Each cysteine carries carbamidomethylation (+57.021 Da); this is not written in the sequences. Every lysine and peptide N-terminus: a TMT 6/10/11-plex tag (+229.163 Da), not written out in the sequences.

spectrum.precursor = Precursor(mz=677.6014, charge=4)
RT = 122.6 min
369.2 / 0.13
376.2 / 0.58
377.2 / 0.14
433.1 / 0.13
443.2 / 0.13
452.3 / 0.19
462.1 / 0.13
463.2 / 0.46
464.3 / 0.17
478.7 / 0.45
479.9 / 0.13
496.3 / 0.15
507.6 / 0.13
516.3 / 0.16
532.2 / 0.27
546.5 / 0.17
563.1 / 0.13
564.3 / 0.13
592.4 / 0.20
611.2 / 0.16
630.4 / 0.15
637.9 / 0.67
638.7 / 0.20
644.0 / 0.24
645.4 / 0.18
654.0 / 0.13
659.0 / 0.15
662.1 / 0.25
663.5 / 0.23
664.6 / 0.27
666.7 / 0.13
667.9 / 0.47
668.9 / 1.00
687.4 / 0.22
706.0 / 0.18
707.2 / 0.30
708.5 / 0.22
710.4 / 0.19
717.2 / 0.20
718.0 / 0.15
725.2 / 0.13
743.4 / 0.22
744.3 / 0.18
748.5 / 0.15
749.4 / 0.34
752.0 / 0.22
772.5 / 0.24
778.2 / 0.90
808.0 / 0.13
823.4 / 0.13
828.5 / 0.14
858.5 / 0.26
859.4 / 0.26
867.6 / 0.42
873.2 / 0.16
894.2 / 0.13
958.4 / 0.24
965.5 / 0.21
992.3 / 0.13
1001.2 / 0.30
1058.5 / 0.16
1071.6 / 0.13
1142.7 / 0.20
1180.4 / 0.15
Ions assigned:
- y1, 376.2
- y2, 463.2
- y3, 592.4
- y4, 707.2
- y5, 778.2
- y10²⁺, 667.9
- y11²⁺, 717.2
- y14²⁺, 867.6
- b10²⁺, 637.9
- b11²⁺, 687.4
- b12²⁺, 752.0
- b14²⁺, 873.2
- b16²⁺, 965.5
- b17²⁺, 1001.2
- b18²⁺, 1058.5
- y1 13C, 377.2
- y2 13C, 464.3
Suggested sequence: LVTMQTAGNEVELENAADESK
Match probability: 90%
PTMs: only the fixed ones | Share of listed intensity explained: 38% | Bonds covered: 10 of 20 | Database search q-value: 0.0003 | Protein: ATP-dependent translocase ABCB1 (ABCB1, P08183) | Taxon: Homo sapiens | Precursor neutral mass: 2706.376 Da | Order taken from the database: L1-A7, G8-E10, L13-E14, N15-A16

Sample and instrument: The biological source of the sample is Homo sapiens. The digesting enzyme was trypsin. How were the spectra acquired? On Orbitrap Fusion, using CID. The fragment scans are low resolution (about ±0.5 m/z).